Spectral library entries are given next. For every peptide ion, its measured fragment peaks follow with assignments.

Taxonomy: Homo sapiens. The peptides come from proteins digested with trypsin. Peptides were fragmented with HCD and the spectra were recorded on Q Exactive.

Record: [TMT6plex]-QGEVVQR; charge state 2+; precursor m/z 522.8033
154.06 5
158.09 14 y1-NH3
167.06 9
169.05 2
173.15 6
175.12 71 y1
175.16 2
186.15 7
187.07 3 GE internal
188.16 3
225.13 3
226.12 5
227.10 4
228.13 6 VQ internal
230.17 49 intact tag
232.14 2
247.20 2
248.18 5
252.10 5
268.14 11
269.12 10
272.65 3
286.14 6 GEV internal
286.15 21 y2-NH3
299.06 11
300.06 13
301.06 20
302.06 12
303.06 6
303.18 5 y2
330.23 16 a1
346.97 3
358.23 19 b1
368.19 6
376.28 3
385.22 3 y3-NH3
402.24 5 y3
414.20 2
415.25 14 b2
419.00 12
449.73 2
501.31 24 y4
501.59 2
501.93 6
514.29 9 prec-NH3^2+
516.30 19 a3
544.29 94 b3
577.33 2
615.37 19 a4
643.36 100 b4
687.38 28 y6
714.43 11 a5
742.43 34 b5
798.41 5
815.43 13
842.50 3
869.45 7
870.50 11
871.48 5
872.46 14
886.48 18
887.47 50
889.49 41
890.48 71
Match probability: 0.99

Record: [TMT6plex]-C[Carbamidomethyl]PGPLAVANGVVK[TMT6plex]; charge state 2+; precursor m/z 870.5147
120.08 4
138.05 3
151.08 3
172.62 4
175.12 4
176.16 6
183.11 5
188.16 4
193.53 3
194.58 4
230.17 100 intact tag
248.18 9
298.73 4
305.55 4
338.66 5
362.21 47 a1
376.28 36 y1
390.20 64 b1
413.23 6
436.25 19 PGPLA internal
439.71 5
475.34 33 y2
517.80 8
544.28 10 b3
589.84 6
594.83 6
604.35 7
631.43 11 y4
652.79 6
675.92 7 y12^2+
726.42 9
745.48 7 y5
816.52 33 y6
825.45 9 b6
839.42 21
841.45 6
915.58 7 y7
986.62 9 y8
995.55 8 b8
1023.02 5
1081.02 6
1165.70 6
1166.61 6
1196.75 9 y10
1350.83 35 y12
1429.98 7
1538.24 7
1583.90 8
1719.48 7
Match probability: 0.99

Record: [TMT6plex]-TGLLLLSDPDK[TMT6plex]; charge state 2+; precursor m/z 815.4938
120.08 4
173.15 4
175.12 2
175.16 2
176.16 4
186.15 2
188.16 4
229.17 2
230.17 51 intact tag
248.18 7
284.20 2 GLL internal
287.19 3
303.22 6 a1
313.24 2
329.24 2
331.22 10 b1
375.27 3
376.28 69 y1
388.24 17 b2
409.73 2
431.23 2
434.24 2
442.32 2
473.33 18 a3
491.30 3 y2
501.32 39 b3
504.33 4
533.31 2
533.81 2
556.37 2
586.41 9 a4
587.35 4
588.36 100 y3
613.40 2
614.41 47 b4
647.37 4
647.87 5
648.37 5
670.41 2
699.50 5 a5
703.38 6 y4
721.40 2
727.49 34 b5
785.42 2
785.93 3
790.41 9 y5
806.49 2 prec-H2O^2+
812.58 2 a6
840.58 15 b6
850.45 2
882.49 2
903.50 11 y6
927.61 4 b7
946.49 2
1016.58 6 y7
1024.62 5 b8-H2O
1042.64 37 b8
1129.67 4 y8
1254.71 6 b10
1299.77 2 y10
1454.85 2
1471.85 4
1472.86 5
1475.87 4
Match probability: 0.99

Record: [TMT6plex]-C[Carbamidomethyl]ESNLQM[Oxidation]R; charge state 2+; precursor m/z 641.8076
158.09 3 y1-NH3
175.12 9 y1
188.16 1
230.17 9 intact tag
241.13 3
248.18 1
258.16 3 y2-CH4SO
351.18 1
352.16 1
362.21 4 a1
386.22 1 y3-CH4SO
390.20 6 b1
417.21 2
491.25 2 a2
519.24 8 b2
545.29 1 y4-H2O
567.28 9
573.80 1
574.77 1
600.80 1
601.30 4
606.28 4 b3
609.31 5
609.81 100 prec-CH4SO^2+
613.34 1 y5-CH4SO
634.30 1
692.32 5 a4
700.37 6 y6-CH4SO
702.31 1 b4-H2O
720.32 22 b4
805.41 4 a5
829.41 5 y7-CH4SO
833.40 9 b5
933.47 2 a6
934.46 1
961.47 7 b6
989.45 5
1044.47 3
1046.47 1
1060.48 6
1061.48 16
1105.52 3
1293.22 1
Match probability: 0.99

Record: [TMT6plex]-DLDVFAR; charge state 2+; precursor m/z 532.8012
120.08 44 immonium F
136.08 9
158.09 12 y1-NH3
159.09 3
167.06 3
173.15 3
175.12 56 y1
176.16 3
183.11 4
186.15 7
188.16 7
212.10 4
225.04 10
229.12 3 LD internal
229.13 15 y2-NH3
230.17 83 intact tag
239.09 19
248.18 68
273.19 10
273.21 3
299.06 3
315.26 11
343.25 13
345.20 23 b1
365.24 17
376.20 8 y3-NH3
376.28 34
406.20 8
410.21 3
416.25 20
430.29 7 a2
458.28 8 b2
488.30 3
491.30 8
492.29 54 y4
515.32 35
523.80 3 prec-H2O^2+
524.83 12
525.31 3
538.83 7
549.77 3
555.33 15
565.35 7
573.31 100 b3
604.38 6
604.84 7
614.39 19
618.84 11
644.38 3 a4
651.34 4
654.35 3
672.38 31 b4
682.35 4
702.41 8
720.40 26 y6
739.75 3
791.45 3 a5
815.49 3
819.45 17 b5
859.96 3
906.47 7
907.47 12
909.48 8
910.48 16
Match probability: 0.98